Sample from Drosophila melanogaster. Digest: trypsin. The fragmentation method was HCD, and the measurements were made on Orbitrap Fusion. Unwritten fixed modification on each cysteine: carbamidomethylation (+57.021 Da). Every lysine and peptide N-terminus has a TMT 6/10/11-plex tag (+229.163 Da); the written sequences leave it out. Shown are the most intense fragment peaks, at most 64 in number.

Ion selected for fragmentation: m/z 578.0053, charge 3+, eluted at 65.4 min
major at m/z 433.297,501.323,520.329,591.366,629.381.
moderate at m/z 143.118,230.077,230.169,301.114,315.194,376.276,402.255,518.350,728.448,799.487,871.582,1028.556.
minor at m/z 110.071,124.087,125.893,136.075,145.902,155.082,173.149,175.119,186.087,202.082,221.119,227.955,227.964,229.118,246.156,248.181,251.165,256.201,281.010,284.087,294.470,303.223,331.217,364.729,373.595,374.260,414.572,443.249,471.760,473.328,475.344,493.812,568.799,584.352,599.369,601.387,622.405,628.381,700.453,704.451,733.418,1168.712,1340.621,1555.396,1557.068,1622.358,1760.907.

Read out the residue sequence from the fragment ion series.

Given a precursor m/z of 578.0053 and a charge of 3+, the neutral mass equals 1730.994 Da.

y-ion series, C-terminus onward, starting at 19.018 (water plus a proton):
y1 376.276: +357.258 = K(+229.16)
y2 433.297: +57.021 = G
y3 520.329: +87.032 = S
y4 591.366: +71.037 = A
y5 704.451: +113.085 = L/I
Between the last y ion and the whole peptide (MH+): 1027.55 = a gap, left open

Reading the b ions from the N-terminus, with a proton (1.007) as the start:
b1 331.217: +330.210 = T with the terminal +229.16
b2 402.255: +71.038 = A
b3 501.323: +99.068 = V
b4 629.381: +128.058 = Q
b5 728.448: +99.067 = V
b6 799.487: +71.039 = A
b8 1028.556: +229.069 = possibly D + N (order not shown)

These steps get as far as TAVQVA<gap 229.069>LASGK, leaving the gaps open. L = Leu or Ile.

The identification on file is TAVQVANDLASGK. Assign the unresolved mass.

229.069 = ND (calculated 229.070)
Calculated mass 1730.993 Da; observed 1730.994 Da.

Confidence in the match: 0.99
Fragment ions:
- 376.276: y1
- 433.297: y2
- 520.329: y3
- 591.366: y4
- 704.451: y5
- 331.217: b1
- 402.255: b2
- 501.323: b3
- 629.381: b4
- 728.448: b5
- 799.487: b6
- 1028.556: b8
- 303.223: a1
- 374.260: a2
- 473.328: a3
- 601.387: a4
- 700.453: a5
- 186.087: internal-AN
- 202.082: internal-ND-CO
- 229.118: internal-DL
- 230.077: internal-ND
- 301.114: internal-AND
- 230.169: whole tag